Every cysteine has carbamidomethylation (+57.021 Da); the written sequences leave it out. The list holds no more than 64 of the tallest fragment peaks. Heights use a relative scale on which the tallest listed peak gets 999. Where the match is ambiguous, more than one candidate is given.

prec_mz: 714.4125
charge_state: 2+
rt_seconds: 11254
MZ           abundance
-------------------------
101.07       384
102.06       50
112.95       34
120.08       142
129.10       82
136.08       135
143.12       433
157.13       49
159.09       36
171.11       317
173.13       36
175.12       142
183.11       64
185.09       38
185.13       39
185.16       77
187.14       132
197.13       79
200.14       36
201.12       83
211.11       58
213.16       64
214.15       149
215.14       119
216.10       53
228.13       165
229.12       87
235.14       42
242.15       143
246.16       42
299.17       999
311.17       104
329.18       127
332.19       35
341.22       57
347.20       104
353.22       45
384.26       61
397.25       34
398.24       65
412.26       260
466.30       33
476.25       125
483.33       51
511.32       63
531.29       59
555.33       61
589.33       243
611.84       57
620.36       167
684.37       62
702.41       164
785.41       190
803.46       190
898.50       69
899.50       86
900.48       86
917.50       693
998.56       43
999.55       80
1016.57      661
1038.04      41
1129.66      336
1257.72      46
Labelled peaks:
y1 175.12
y2 246.16
y3 347.20
y4 476.25
y5 589.33
y6 702.41
y7 803.46
y8 917.50
y9 1016.57
y10 1129.66
y11 1257.72
b2 171.11
b3 299.17
b4 412.26
b5 511.32
y8-18 899.50
y8-17 900.48
y9-18 998.56
y9-17 999.55
y11-18^2+ 620.36
a2 143.12
a4 384.26
a5 483.33
int IV-28 185.16
int TI-28 187.14
int TI-18 197.13
int IV 213.16
int IQ-28 214.15
int TI 215.14
int NT 216.10
int IQ 242.15
int NTI-18 311.17
int NTI 329.18
int QIV 341.22
imm. Q 101.07
imm. E 102.06
Proposed peptide: GIQIVNTIIETAR, confident, 99%
Theoretical neutral mass: 1426.8144 Da
Mass error: -2.8 ppm
Bond coverage: 11 of 12
Stretches of unproven order: G1-I2

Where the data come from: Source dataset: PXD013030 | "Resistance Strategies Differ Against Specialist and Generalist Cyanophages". Experimental condition: organism: Synechococcus; treatment: cyanophage infection. The sample was digested using trypsin. Instrument: Q Exactive; fragmentation: HCD.